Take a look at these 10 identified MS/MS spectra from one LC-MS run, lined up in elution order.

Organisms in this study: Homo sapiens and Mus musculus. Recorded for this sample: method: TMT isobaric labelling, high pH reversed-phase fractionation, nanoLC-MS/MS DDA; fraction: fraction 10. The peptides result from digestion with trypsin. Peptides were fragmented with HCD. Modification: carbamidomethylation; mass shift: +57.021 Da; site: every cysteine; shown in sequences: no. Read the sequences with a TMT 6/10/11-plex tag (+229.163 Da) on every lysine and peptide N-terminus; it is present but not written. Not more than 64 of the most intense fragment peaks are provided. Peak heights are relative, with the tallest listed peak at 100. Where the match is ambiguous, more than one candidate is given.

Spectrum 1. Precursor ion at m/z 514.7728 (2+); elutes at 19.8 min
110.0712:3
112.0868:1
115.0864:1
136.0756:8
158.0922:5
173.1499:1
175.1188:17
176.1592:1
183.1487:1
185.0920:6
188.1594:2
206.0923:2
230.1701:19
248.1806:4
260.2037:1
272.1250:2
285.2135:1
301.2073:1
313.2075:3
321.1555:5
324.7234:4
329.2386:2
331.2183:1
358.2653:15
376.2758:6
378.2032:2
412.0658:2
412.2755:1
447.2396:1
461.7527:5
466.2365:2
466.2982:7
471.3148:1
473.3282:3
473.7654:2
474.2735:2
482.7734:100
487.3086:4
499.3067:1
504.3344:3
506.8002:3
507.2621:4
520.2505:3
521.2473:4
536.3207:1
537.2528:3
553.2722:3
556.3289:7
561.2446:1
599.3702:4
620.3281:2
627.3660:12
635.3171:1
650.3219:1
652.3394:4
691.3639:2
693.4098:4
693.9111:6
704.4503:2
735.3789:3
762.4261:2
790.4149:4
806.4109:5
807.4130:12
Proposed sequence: M[+15.9949]VSGAYR
Assignment confidence: 0.90
Mods: oxidation on M1
Matched intensity: 55%
Cleavages seen: 6 of 6
Order not fixed by the main ion series: none
Assignments: immonium R-NH3 (112.0868); immonium Y (136.0756); y1-NH3 (158.0922); y1 (175.1188); whole tag (230.1701); y2-NH3 (321.1555); b2-CH4SO (412.2755); y4 (466.2365); precursor-CH4SO(2+) (482.7734); b3-CH4SO (499.3067); y5 (553.2722); b4-CH4SO (556.3289); b4 (620.3281); b5-CH4SO (627.3660); y6-NH3 (635.3171); y6 (652.3394); b5 (691.3639)

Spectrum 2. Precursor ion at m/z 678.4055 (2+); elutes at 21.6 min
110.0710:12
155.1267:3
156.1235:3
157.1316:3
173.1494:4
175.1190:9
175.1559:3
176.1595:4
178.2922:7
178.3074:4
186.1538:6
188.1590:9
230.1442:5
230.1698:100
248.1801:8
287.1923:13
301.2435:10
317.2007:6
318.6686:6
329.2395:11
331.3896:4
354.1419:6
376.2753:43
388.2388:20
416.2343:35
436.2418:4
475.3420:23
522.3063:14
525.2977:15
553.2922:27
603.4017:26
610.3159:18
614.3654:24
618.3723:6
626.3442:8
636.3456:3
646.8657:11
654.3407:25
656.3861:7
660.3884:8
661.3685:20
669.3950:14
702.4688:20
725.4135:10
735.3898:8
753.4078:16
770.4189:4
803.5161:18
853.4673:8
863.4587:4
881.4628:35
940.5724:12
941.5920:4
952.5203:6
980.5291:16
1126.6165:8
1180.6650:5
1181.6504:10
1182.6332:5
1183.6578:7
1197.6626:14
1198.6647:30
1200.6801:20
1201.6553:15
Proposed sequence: GEHTVQVK
Assignment confidence: 0.99
Mods: only the fixed ones
Matched intensity: 59%
Cleavages seen: 7 of 7
Taxon: Mus musculus
Order not fixed by the main ion series: none
Assignments: immonium H (110.0710); whole tag (230.1698); b1 (287.1923); b4-H2O(2+) (318.6686); y1 (376.2753); a2 (388.2388); b2 (416.2343); y2 (475.3420); a3 (525.2977); b3 (553.2922); y3 (603.4017); a4 (626.3442); b4 (654.3407); precursor-H2O(2+) (669.3950); y4 (702.4688); a5 (725.4135); b5-H2O (735.3898); b5 (753.4078); y5 (803.5161); a6 (853.4673); b6-H2O (863.4587); b6 (881.4628); y6 (940.5724); b7 (980.5291)

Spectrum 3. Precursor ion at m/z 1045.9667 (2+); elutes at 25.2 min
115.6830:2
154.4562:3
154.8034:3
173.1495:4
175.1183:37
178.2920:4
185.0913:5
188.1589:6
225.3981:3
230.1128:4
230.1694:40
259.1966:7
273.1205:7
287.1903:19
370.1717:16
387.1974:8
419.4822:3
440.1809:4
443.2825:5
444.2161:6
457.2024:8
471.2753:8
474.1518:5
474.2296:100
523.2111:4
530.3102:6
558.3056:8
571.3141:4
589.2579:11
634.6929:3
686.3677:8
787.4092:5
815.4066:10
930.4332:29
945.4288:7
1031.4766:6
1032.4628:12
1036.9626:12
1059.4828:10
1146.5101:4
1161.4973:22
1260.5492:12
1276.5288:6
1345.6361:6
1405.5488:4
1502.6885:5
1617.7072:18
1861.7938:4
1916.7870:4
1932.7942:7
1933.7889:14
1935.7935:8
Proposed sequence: GPSSQEDESGGLEDSPDR
Assignment confidence: 0.99
Mods: only the fixed ones
Matched intensity: 83%
Cleavages seen: 13 of 17
Taxon: Mus musculus
Order not fixed by the main ion series: P2-S3, L12-E13, P16-D17
Assignments: y1 (175.1183); int(PS) (185.0913); whole tag (230.1694); a1 (259.1966); y2-NH3 (273.1205); b1 (287.1903); y3-NH3 (370.1717); y3 (387.1974); a3 (443.2825); y4-NH3 (457.2024); b3 (471.2753); y4 (474.2296); a4 (530.3102); b4 (558.3056); y5 (589.2579); b5 (686.3677); a6 (787.4092); b6 (815.4066); b7 (930.4332); y9 (945.4288); a8 (1031.4766); y10 (1032.4628); precursor-H2O(2+) (1036.9626); b8 (1059.4828); b9 (1146.5101); y11 (1161.4973); b11 (1260.5492); y12 (1276.5288); y13 (1405.5488); b13 (1502.6885); b14 (1617.7072); b17 (1916.7870)

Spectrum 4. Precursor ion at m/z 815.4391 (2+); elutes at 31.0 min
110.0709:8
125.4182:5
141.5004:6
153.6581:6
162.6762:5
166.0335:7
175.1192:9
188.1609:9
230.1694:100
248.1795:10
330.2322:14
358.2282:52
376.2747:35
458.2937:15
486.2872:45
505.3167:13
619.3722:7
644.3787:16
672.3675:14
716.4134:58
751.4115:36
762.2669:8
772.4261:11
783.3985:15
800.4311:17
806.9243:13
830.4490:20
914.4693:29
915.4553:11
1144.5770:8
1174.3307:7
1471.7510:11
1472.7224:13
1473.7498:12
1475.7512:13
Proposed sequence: QQWQNPNEK
Assignment confidence: 0.99
Mods: only the fixed ones
Matched intensity: 71%
Cleavages seen: 7 of 8
Taxon: Mus musculus
Order not fixed by the main ion series: P6-N7
Assignments: whole tag (230.1694); a1 (330.2322); b1 (358.2282); y1 (376.2747); a2 (458.2937); b2 (486.2872); y2 (505.3167); a3 (644.3787); b3 (672.3675); y4 (716.4134); a4 (772.4261); b4-NH3 (783.3985); b4 (800.4311); precursor-NH3(2+) (806.9243); y5 (830.4490); b5 (914.4693)

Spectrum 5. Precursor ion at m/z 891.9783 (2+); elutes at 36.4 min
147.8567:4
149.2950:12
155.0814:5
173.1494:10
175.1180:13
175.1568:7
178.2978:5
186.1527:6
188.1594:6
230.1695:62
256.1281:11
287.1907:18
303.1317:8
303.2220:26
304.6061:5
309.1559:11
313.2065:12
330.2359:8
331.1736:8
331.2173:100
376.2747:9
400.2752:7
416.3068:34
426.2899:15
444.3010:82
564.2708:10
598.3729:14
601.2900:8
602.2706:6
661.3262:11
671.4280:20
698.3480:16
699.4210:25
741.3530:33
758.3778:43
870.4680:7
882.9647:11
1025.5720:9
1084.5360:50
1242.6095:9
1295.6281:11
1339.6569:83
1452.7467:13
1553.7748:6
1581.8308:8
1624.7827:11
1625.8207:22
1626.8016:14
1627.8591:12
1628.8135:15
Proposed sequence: TLPGTPGATPPASGSSR
Assignment confidence: 0.99
Mods: only the fixed ones
Matched intensity: 73%
Cleavages seen: 9 of 16
Taxon: Mus musculus
Order not fixed by the main ion series: P6-T9, A12-S16
Assignments: int(PG) (155.0814); y1 (175.1180); whole tag (230.1695); int(PGT) (256.1281); int(ASGS) (303.1317); a1 (303.2220); y3-H2O (331.1736); b1 (331.2173); a2 (416.3068); b2-H2O (426.2899); b2 (444.3010); y6 (564.2708); b4 (598.3729); y7 (661.3262); a5 (671.4280); b5 (699.4210); y8-NH3 (741.3530); y8 (758.3778); precursor-H2O(2+) (882.9647); b9 (1025.5720); y12 (1084.5360); y14 (1242.6095); y15 (1339.6569); y16 (1452.7467)

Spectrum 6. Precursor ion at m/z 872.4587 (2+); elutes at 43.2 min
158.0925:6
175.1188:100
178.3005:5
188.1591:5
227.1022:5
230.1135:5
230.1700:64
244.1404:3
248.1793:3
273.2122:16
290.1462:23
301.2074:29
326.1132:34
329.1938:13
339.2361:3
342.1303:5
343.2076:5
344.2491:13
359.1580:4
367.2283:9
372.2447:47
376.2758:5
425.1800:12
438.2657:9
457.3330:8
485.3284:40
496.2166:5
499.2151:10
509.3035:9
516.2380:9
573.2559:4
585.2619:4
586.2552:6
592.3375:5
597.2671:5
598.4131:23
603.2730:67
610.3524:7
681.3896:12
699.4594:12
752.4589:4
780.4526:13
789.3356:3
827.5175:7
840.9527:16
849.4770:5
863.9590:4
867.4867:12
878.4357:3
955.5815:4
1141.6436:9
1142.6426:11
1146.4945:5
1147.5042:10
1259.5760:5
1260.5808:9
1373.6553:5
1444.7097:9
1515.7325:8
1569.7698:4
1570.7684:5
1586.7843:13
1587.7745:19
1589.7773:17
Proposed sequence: AALLTQQADSPEDR
Assignment confidence: 0.99
Mods: only the fixed ones
Matched intensity: 63%
Cleavages seen: 11 of 13
Taxon: Mus musculus
Order not fixed by the main ion series: A8-D9, P11-E12
Assignments: y1-NH3 (158.0925); y1 (175.1188); int(PE) (227.1022); int(TQ) (230.1135); whole tag (230.1700); a1 (273.2122); y2 (290.1462); b1 (301.2074); int(PED) (342.1303); a2 (344.2491); b2 (372.2447); a3 (457.3330); b3 (485.3284); y4-NH3 (499.2151); y4 (516.2380); y5-H2O (585.2619); b4 (598.4131); y5 (603.2730); b5 (699.4594); y7 (789.3356); b6 (827.5175); b7 (955.5815); b9 (1141.6436); b9 M+1 (1142.6426); y10 (1146.4945); y11 (1259.5760)

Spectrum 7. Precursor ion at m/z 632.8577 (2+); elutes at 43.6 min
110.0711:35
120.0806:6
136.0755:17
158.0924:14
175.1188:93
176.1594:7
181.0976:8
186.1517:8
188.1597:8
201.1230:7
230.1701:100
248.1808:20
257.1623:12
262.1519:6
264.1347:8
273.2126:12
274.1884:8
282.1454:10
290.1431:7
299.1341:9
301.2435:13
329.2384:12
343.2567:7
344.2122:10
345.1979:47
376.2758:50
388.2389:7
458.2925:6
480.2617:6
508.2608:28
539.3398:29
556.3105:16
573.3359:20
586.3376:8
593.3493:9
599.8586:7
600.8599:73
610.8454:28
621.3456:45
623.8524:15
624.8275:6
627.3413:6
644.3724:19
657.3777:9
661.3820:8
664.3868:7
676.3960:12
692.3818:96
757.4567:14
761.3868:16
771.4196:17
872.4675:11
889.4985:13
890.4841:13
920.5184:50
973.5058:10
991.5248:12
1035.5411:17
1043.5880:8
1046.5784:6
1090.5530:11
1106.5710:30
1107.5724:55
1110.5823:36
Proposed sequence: DYLAPTTVR
Assignment confidence: 0.99
Mods: only the fixed ones
Matched intensity: 52%
Cleavages seen: 7 of 8
Order not fixed by the main ion series: P5-T6
Assignments: immonium Y (136.0755); y1-NH3 (158.0924); y1 (175.1188); int(TV) (201.1230); whole tag (230.1701); y2-NH3 (257.1623); y2 (274.1884); b1 (345.1979); a2 (480.2617); b2 (508.2608); y5-NH3 (556.3105); y5 (573.3359); a3 (593.3493); b3 (621.3456); precursor-H2O(2+) (623.8524); y6-NH3 (627.3413); y6 (644.3724); a4 (664.3868); b4 (692.3818); y7 (757.4567); b5-H2O (771.4196); b6-H2O (872.4675); b6 (890.4841); y8 (920.5184); b7 (991.5248)

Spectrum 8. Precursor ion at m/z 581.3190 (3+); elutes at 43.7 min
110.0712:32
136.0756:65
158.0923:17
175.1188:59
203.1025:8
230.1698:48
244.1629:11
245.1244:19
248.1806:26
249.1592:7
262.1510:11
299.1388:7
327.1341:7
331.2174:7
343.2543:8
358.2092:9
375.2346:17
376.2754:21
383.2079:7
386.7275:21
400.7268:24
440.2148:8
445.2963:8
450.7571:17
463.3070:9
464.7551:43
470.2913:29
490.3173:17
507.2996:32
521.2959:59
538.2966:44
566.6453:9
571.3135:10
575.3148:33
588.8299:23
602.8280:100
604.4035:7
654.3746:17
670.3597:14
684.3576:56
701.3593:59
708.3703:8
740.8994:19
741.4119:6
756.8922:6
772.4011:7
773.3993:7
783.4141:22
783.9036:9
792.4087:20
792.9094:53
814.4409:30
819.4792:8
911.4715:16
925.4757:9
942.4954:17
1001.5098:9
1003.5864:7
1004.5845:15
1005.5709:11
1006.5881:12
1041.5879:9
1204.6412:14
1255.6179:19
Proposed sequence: TRPSEQLYYLSR
Assignment confidence: 0.99
Mods: only the fixed ones
Matched intensity: 67%
Cleavages seen: 9 of 11
Taxon: Mus musculus
Order not fixed by the main ion series: P3-E5
Assignments: immonium Y (136.0756); y1-NH3 (158.0923); y1 (175.1188); whole tag (230.1698); b2(2+) (244.1629); y2-NH3 (245.1244); y2 (262.1510); int(YY-CO) (299.1388); int(YY) (327.1341); b1 (331.2174); y3-NH3 (358.2092); y3 (375.2346); b5(2+) (400.7268); int(LYY) (440.2148); b6(2+) (464.7551); b2-NH3 (470.2913); b7(2+) (521.2959); y4 (538.2966); precursor-H2O(3+) (575.3148); b8(2+) (602.8280); b4-NH3 (654.3746); b9(2+) (684.3576); y5 (701.3593); b10(2+) (740.8994); b5-NH3 (783.4141); y6 (814.4409); b6-NH3 (911.4715); y7-NH3 (925.4757); y7 (942.4954); b7 (1041.5879); b8 (1204.6412); y10 (1255.6179)

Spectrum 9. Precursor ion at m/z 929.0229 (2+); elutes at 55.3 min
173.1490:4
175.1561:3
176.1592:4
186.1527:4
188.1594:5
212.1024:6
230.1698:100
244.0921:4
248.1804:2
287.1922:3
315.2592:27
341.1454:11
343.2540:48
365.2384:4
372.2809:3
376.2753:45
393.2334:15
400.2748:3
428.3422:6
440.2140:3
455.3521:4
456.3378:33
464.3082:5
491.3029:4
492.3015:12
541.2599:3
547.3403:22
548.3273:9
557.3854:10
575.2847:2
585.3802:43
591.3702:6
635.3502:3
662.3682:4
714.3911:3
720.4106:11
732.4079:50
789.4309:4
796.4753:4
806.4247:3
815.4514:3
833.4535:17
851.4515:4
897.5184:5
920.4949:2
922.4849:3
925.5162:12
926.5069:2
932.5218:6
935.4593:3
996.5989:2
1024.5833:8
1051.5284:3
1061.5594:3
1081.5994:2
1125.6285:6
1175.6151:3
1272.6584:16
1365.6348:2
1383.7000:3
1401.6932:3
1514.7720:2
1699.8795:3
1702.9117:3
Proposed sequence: IIEPNEVTPSGDK
Assignment confidence: 0.99
Mods: only the fixed ones
Matched intensity: 77%
Cleavages seen: 12 of 12
Taxon: Mus musculus
Order not fixed by the main ion series: none
Assignments: int(PN) (212.1024); whole tag (230.1698); int(NE) (244.0921); a1 (315.2592); int(EPN) (341.1454); b1 (343.2540); y1 (376.2753); a2 (428.3422); int(PNEV) (440.2140); b2 (456.3378); y2 (491.3029); int(PNEVT) (541.2599); y3 (548.3273); a3 (557.3854); b3 (585.3802); y4 (635.3502); y5-H2O (714.3911); y5 (732.4079); b5 (796.4753); y6-H2O (815.4514); y6 (833.4535); a6 (897.5184); precursor-NH3(2+) (920.4949); b6 (925.5162); y7 (932.5218); b7 (1024.5833); y8 (1061.5594); b8 (1125.6285); y9 (1175.6151); y10 (1272.6584); y11-H2O (1383.7000); y11 (1401.6932); y12 (1514.7720)

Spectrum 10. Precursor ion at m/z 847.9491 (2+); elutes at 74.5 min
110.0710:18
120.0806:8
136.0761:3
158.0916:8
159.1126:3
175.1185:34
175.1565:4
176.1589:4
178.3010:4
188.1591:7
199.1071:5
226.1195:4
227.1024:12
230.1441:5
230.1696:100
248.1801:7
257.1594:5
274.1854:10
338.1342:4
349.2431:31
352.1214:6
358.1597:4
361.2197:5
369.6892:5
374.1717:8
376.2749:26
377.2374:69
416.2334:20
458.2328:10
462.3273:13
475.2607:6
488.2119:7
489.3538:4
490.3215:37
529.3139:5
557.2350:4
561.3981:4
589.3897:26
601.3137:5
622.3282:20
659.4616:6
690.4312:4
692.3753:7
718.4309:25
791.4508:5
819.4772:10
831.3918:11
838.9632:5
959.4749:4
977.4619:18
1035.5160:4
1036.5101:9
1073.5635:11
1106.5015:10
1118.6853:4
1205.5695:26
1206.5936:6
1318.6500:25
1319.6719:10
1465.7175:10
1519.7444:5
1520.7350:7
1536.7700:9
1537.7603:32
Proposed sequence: FIVEEPEFNSVR
Assignment confidence: 0.99
Mods: only the fixed ones
Matched intensity: 67%
Cleavages seen: 9 of 11
Taxon: Mus musculus
Order not fixed by the main ion series: E5-E7
Assignments: immonium F (120.0806); y1-NH3 (158.0916); y1 (175.1185); int(EP-CO) (199.1071); int(EP) (227.1024); whole tag (230.1696); y2-NH3 (257.1594); y2 (274.1854); a1 (349.2431); int(VEE) (358.1597); y3 (361.2197); int(PEF) (374.1717); b1 (377.2374); y4-NH3 (458.2328); a2 (462.3273); y4 (475.2607); int(PEFN) (488.2119); b2 (490.3215); a3 (561.3981); b3 (589.3897); y5 (622.3282); a4 (690.4312); b4 (718.4309); y7-NH3 (831.3918); y8 (977.4619); b7 (1073.5635); y9 (1106.5015); y10 (1205.5695); y11 (1318.6500)